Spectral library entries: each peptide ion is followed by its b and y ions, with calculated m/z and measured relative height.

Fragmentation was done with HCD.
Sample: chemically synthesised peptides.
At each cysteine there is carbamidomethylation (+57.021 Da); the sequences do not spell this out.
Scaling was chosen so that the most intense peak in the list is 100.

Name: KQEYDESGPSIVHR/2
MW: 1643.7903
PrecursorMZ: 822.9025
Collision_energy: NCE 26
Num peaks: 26
175.1190 49 y_1
257.1608 24 b_2
312.1779 45 y_2
386.2034 34 b_3
411.2463 46 y_3
524.3303 8 y_4
549.2667 17 b_4
611.3624 4 y_5
630.3044 5 y_11++
664.2937 64 b_5
694.8257 18 y_12++
708.4152 42 y_6
758.8550 100 y_13++
765.4366 54 y_7
793.3363 29 b_6
852.4686 72 y_8
880.3683 21 b_7
937.3898 12 b_8
981.5112 81 y_9
1096.5382 57 y_10
1234.5586 19 b_11
1259.6014 56 y_11
1333.6271 16 b_12
1388.6440 87 y_12
1470.6859 27 b_13
1516.7026 19 y_13

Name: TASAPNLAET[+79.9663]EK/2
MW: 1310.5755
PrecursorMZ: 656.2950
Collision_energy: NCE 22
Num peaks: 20
147.1128 1 y_1
173.0921 32 b_2
260.1241 15 b_3
276.1554 2 y_2
331.1612 20 b_4
457.1694 3 y_3
491.2181 43 y_8++
526.7366 9 y_9++
570.2526 26 y_10++
586.2120 4 y_4
605.7712 6 y_11++
655.3409 3 b_7
657.2491 13 y_5
726.3781 1 b_8
770.3332 3 y_6
855.4207 1 b_9
884.3761 4 y_7
981.4289 100 y_8
1052.4659 14 y_9
1139.4980 46 y_10

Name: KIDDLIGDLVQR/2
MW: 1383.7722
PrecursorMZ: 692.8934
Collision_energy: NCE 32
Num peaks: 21
175.1190 19 y_1
242.1863 14 b_2
303.1775 8 y_2
357.2133 23 b_3
402.2459 6 y_3
472.2402 24 b_4
515.3300 50 y_4
585.3243 17 b_5
630.3569 10 y_5
687.3784 100 y_6
698.4083 15 b_6
755.4298 1 b_7
800.4625 67 y_7
870.4567 7 b_8
913.5466 38 y_8
983.5408 2 b_9
1028.5735 27 y_9
1082.6093 2 b_10
1143.6005 84 y_10
1210.6677 1 b_11
1256.6844 33 y_11

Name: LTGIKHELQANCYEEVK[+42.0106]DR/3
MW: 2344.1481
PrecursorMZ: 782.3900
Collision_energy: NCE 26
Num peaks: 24
175.1190 11 y_1
215.1390 11 b_2
290.1459 11 y_2
460.2514 39 y_3
510.7955 26 b_9++
546.3140 38 b_10++
559.3198 39 y_4
603.3355 33 b_11++
627.7746 12 y_9++
683.3508 51 b_12++
688.3624 58 y_5
764.8824 28 b_13++
817.4050 100 y_6
829.4037 13 b_14++
893.9250 31 b_15++
980.4683 87 y_7
980.9627 11 y_15++
1020.5837 13 b_9
1066.0155 39 y_17++
1116.5393 12 y_18++
1140.4990 44 y_8
1205.6637 10 b_11
1254.5419 40 y_9
1325.5791 32 y_10

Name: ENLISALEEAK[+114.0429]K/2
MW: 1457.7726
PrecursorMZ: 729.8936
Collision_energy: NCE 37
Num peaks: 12
147.1128 17 y_1
244.0928 100 b_2
357.1768 42 b_3
389.2507 45 y_2
460.2878 26 y_3
470.2609 6 b_4
589.3304 15 y_4
718.3730 20 y_5
831.4570 17 y_6
902.4942 17 y_7
989.5262 56 y_8
1102.6102 15 y_9

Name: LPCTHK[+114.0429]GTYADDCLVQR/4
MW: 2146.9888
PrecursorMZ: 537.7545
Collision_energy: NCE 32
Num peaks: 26
175.1190 17 y_1
201.6266 4 y_3++
211.1441 3 b_2
258.1686 2 y_4++
303.1775 39 y_2
338.1840 3 y_5++
371.1747 2 b_3
402.2459 100 y_3
453.5434 1 b_11+++
491.8857 4 b_12+++
505.2478 2 b_8++
515.3300 46 y_4
586.7795 5 b_9++
609.2814 3 b_5
622.2980 9 b_10++
675.3607 13 y_5
679.8115 13 b_11++
737.3250 22 b_12++
790.3876 5 y_6
817.3403 11 b_13++
851.4193 3 b_6
873.8823 1 b_14++
905.4146 3 y_7
976.4517 2 y_8
1009.4884 2 b_8
1172.5518 1 b_9